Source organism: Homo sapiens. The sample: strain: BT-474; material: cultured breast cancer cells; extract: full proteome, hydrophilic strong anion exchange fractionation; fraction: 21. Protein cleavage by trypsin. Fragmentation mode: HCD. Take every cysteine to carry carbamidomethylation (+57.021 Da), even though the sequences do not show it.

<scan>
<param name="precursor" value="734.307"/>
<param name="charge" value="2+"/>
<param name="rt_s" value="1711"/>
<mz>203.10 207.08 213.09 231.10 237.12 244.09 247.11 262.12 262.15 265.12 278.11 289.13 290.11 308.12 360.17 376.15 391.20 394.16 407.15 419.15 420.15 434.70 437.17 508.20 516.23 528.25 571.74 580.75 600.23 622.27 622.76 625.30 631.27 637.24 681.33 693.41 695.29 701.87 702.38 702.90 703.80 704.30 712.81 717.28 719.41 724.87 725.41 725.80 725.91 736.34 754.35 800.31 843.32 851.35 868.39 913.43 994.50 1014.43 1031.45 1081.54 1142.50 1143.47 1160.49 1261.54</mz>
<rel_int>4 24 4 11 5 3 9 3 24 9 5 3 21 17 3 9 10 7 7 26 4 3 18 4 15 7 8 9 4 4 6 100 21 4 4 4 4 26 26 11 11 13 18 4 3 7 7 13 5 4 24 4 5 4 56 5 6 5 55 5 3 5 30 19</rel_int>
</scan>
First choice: [Carbamyl]-YTEYNEPHESR, 99%
PTMs: carbamylation on the N-terminus
Molecular formula: C62H86N18O24
Monoisotopic mass: 1466.6062 Da
Precursor neutral mass: 1466.599 Da
Order not shown by the fragments: S10-R11
Ion assignments: 625.30: y(5), 868.39: y(7), 1031.45: y(8), 1160.49: y(9), 419.15: b(3)-18, 754.35: y(6), 262.15: y(2), 207.08: b(1), 631.27: y(10)^2, 290.11: b(2)-18, 1261.54: y(10), 437.17: b(3), 308.12: b(2), 516.23: y(8)^2, 725.80: precursor-17^2, 231.10: internal-TE, 391.20: y(3), 376.15: internal-TEY-18, 580.75: y(9)^2, 571.74: y(9)-18^2, 407.15: internal-EYN, 394.16: internal-TEY, 528.25: y(4), 622.76: y(10)-17^2, 843.32: b(6), 1014.43: y(8)-17, 278.11: internal-YN, 1143.47: y(9)-17, 600.23: b(4), 203.10: internal-TE-28, 736.34: y(6)-18, 213.09: internal-TE-18, 622.27: y(10)-18^2, 508.20: internal-TEYN, 244.09: internal-NE, 434.70: y(7)^2